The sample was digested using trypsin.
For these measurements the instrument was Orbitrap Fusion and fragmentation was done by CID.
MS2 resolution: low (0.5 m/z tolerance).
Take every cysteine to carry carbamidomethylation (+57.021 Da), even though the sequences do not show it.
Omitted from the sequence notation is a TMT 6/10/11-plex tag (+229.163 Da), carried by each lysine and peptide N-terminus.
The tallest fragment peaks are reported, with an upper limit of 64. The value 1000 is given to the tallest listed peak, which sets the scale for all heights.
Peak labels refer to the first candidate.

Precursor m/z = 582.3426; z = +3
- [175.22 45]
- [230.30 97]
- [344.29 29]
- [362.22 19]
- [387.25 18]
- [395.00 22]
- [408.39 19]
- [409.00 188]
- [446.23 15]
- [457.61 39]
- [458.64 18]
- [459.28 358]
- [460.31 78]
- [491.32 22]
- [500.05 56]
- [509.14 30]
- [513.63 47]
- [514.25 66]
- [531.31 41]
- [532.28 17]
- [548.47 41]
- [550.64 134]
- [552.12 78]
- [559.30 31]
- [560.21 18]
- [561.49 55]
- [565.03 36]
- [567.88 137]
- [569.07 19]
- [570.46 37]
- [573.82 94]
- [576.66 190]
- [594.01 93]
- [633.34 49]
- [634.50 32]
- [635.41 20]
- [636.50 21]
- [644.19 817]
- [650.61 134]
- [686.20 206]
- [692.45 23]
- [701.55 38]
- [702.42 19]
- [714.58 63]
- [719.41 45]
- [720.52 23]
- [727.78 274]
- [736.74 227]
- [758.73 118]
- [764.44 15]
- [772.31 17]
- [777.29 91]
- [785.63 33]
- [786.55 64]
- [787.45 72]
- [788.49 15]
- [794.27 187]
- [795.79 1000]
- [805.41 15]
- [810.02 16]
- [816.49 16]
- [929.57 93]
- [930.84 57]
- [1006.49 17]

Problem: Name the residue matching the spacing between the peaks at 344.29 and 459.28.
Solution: Spacing 114.99 -> aspartate (D), residue mass 115.03.

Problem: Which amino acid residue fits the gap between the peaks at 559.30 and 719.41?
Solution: Delta = 160.11; match: cysteine (C) with carbamidomethylation (residue mass 160.03).

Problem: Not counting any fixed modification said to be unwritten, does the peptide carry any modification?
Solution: No, nothing to report.

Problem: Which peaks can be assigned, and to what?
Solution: 644.19 = y9++, 459.28 = b2+, 727.78 = b9-H2O++ or b9-NH3++, 736.74 = b9++, 686.20 = b8++, 576.66 = p-H2O+++, 409.00 = b3++, 650.61 = b7++, 230.30 = b2++, 594.01 = b6++, 929.57 = y8+, 777.29 = b10-H2O++ or b10-NH3++, 460.31 = b2+ iso1, 719.41 = y6+, 175.22 = y1+, 559.30 = y5+, 344.29 = b1+, 720.52 = y6+ iso1

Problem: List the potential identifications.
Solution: NDKPICLATVR (confidence 99%)

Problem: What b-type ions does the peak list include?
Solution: b1, b2, b3, b6, b7, b8 and b9.

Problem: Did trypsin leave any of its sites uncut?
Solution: No site was missed.